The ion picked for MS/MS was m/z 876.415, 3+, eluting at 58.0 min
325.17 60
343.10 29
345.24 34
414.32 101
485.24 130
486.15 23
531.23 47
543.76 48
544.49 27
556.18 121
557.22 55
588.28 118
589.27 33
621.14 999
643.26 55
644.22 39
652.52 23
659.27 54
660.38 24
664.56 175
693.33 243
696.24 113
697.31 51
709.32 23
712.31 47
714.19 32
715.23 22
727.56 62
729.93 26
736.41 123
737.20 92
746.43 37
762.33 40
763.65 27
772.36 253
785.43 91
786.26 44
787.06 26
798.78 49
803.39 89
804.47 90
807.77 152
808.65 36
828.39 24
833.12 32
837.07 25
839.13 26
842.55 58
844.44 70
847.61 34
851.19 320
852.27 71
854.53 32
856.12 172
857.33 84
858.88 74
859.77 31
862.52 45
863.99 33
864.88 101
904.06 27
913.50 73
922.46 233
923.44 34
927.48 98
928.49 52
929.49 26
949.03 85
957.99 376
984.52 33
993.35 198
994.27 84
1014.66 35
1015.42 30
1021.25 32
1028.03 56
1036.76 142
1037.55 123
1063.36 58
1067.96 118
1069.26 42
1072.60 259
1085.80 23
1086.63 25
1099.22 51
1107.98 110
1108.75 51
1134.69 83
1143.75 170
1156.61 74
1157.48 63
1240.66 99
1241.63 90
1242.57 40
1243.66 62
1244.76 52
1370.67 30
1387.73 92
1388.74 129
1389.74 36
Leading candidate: [Acetyl]-AASAAAASAAAASAASGSPGPGEGSAGGEK[Acetyl]R
Posterior probability: 0.99
Mods: acetylation on the N-terminus and acetylation on K30
Molecular formula: C105H171N35O44
Calculated mass: 2626.2219 Da
Matched intensity: 48%
Bond coverage: 18 of 30
Protein match: Transcription intermediary factor 1-beta (TRIM28, Q13263)
Residues: 2-32
Organism: Homo sapiens
Neutral mass: 2626.223 Da
Stretches of unproven order: A1-A4, P19-G20, P21-E23, G28-E29, K30-R31
Identified fragments:
mz,ion
345.24,y2
531.23,y4
588.28,y5
659.27,y6
746.43,y7
803.39,y8
1086.63,y11
1240.66,y13
621.14,y13++
664.56,y14++
736.41,y16++
807.77,y18++
851.19,y19++
993.35,y23++
1036.76,y24++
1107.98,y26++
343.10,b4
414.32,b5
485.24,b6
556.18,b7
643.26,b8
927.48,b12
1156.61,b15
1243.66,b16
1387.73,b18
325.17,b4-H2O
696.24,b9-H2O
785.43,b10 or y8-H2O
486.15,b6 M+1
557.22,b7 M+1
589.27,y5 M+1
660.38,y6 M+1
697.31,b9-H2O M+1
928.49,b12 M+1
1157.48,b15 M+1
1241.63,y13 M+1
1244.76,b16 M+1

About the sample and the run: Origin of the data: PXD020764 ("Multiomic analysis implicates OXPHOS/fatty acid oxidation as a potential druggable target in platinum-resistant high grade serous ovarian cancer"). Material from Homo sapiens was analysed. Paired high grade serous ovarian cancer cell lines taken from three patients before and after acquiring platinum resistance were treated with carboplatin (8 and 24 hours) or vehicle, in biological triplicate, and profiled by multiomics to find pathways linked to resistance. These runs are the acetylome of the cell lines, multiplexed as six TMT-10plex groups, each with a pooled bridge channel. Sample conditions: material: cells; health: high grade serous ovarian cancer; extract: acetyl-lysine peptide enrichment (acetylome); multiplexed conditions: cell line pairs (platinum-sensitive and resistant), carboplatin 8 h, 24 h or vehicle, plus bridge channel. Proteolysis: trypsin. Tandem mass spectra were obtained on Orbitrap Fusion by means of CID fragmentation. MS2 resolution: low (0.5 m/z tolerance).